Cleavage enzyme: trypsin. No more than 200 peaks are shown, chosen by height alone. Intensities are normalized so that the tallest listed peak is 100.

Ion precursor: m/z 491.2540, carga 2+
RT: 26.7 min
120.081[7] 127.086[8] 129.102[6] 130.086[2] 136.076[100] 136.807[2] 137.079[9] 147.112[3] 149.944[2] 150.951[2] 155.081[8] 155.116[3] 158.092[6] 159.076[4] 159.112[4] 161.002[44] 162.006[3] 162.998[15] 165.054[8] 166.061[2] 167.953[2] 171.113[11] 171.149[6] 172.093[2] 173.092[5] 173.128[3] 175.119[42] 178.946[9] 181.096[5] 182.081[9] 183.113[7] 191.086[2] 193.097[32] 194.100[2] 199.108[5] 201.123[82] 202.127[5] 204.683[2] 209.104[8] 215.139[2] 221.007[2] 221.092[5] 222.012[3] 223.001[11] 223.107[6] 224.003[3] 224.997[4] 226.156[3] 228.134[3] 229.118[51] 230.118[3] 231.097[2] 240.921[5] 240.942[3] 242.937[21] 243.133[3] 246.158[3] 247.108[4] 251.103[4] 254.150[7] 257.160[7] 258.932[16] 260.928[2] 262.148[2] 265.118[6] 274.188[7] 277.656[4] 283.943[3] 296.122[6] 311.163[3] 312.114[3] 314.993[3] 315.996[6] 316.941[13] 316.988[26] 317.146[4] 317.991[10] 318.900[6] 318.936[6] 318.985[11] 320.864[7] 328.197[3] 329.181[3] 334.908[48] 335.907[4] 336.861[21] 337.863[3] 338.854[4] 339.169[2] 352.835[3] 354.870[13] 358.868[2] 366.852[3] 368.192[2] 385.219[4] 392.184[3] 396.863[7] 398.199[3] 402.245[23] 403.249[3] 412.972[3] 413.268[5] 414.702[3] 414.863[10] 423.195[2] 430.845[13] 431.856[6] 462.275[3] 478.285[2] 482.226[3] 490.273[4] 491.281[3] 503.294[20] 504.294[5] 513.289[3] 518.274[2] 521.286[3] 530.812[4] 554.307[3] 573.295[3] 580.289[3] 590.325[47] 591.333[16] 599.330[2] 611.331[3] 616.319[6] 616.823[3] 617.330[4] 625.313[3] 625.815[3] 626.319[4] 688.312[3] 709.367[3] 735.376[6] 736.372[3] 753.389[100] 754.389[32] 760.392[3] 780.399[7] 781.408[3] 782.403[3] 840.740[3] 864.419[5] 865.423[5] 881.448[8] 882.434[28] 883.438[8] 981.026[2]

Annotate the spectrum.
175.12 y1 +R; 274.19 y2 +V; 402.25 y4 +GA; 503.29 y5 +T; 590.33 y6 +S; 753.39 y7 +Y; 882.43 y8 +E; 229.12 b2 +VE; 392.18 b3 +Y; 158.09 y1-NH3; 257.16 y2-NH3; 328.20 y3-NH3; 385.22 y4-NH3; 573.30 y6-NH3; 735.38 y7-H2O; 368.19 y7-H2O²⁺; 864.42 y8-H2O; 201.12 a2; 159.08 TG internal; 171.11 AV internal; 223.11 YS-CO internal; 228.13 GAV internal; 251.10 YS internal; 317.15 STGA internal; 329.18 TGAV internal; 136.08 immonium Y; 137.08 immonium Y isotope; 202.13 a2 isotope; 403.25 y4 isotope; 504.29 y5 isotope; 591.33 y6 isotope; 736.37 y7-H2O isotope; 754.39 y7 isotope; 865.42 y8-H2O isotope; 883.44 y8 isotope

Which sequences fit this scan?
{"VEYSTGAVR": "secure, 99%"}